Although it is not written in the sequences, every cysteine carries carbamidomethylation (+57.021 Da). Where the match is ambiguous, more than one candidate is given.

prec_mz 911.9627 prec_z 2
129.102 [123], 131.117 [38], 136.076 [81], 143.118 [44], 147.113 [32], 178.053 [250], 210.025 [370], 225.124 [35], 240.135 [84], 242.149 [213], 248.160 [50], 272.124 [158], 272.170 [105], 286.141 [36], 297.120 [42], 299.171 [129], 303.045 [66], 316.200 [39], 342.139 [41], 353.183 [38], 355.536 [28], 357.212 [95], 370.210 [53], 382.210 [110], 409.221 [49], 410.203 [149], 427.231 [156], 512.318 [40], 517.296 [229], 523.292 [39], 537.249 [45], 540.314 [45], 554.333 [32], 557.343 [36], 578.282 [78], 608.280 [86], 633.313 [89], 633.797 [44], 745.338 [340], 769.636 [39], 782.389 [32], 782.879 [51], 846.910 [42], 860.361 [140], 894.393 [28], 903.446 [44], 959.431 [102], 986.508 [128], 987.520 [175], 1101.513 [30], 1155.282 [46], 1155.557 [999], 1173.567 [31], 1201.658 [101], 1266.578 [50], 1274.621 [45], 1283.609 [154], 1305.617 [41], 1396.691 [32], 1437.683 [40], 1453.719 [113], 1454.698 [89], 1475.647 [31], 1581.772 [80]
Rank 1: LQQGLQPVVDHATCSR[+14.0157] (0.85)
Mods: methylation on R16
Theoretical neutral mass: 1821.9156 Da
Error: -2.6 ppm
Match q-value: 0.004
Fragment matches:
  225.124 b2-NH3
  242.149 b2
  299.171 internal-QGL
  353.183 b3-NH3
  370.210 b3
  409.221 b4-H2O
  410.203 b4-NH3
  427.231 b4
  512.318 a5
  523.292 b5-NH3
  537.249 y4
  540.314 b5
  578.282 y10 2+
  608.280 y5
  633.313 y11-H2O 2+
  633.797 y11-NH3 2+
  745.338 y6
  782.389 y14-H2O 2+
  782.879 y14-NH3 2+
  846.910 y15-NH3 2+
  860.361 y7
  903.446 precursor-NH3 2+
  959.431 y8
  1155.557 y10
  1266.578 y11-NH3
  1283.609 y11
  1396.691 y12
  1453.719 y13
  1581.772 y14

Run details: Recorded for this sample: organism: human gut metagenome; material: feces; clinical group: healthy; extract: protein fraction from sequential DNA/RNA/protein extraction, in-gel tryptic digest. Enzyme: trypsin. Instrument = Q Exactive HF.